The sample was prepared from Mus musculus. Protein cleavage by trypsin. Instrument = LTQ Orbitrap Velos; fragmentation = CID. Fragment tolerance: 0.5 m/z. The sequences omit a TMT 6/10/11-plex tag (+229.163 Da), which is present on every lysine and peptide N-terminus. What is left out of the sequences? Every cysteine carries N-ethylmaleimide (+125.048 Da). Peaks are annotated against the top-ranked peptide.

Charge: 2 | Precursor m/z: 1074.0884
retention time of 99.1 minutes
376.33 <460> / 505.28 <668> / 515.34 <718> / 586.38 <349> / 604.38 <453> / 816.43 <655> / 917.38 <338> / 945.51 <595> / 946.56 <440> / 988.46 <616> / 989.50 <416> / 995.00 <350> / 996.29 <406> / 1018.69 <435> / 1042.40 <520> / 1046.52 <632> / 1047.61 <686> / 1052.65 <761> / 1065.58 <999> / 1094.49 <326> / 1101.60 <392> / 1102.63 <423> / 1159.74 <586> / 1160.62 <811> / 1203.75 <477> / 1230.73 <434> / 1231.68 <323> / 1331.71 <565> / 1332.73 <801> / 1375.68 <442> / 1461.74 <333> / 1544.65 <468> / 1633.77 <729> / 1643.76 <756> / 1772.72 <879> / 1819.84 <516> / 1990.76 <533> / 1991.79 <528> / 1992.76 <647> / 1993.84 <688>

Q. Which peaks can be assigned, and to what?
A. y1 (376.33) | y2 (505.28) | b3 (515.34) | b4 (586.38) | y3 (604.38) | b6 (816.43) | b7 (917.38) | y5 (945.51) | y5 iso1 (946.56) | b8 (988.46) | b8 iso1 (989.50) | y6 (1046.52) | b9 (1101.60) | y7 (1159.74) | y8 (1230.73) | y8 iso1 (1231.68) | y9 (1331.71)

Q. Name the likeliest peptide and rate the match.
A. {"VGEATETALTCLVEK": "very high, 99%"}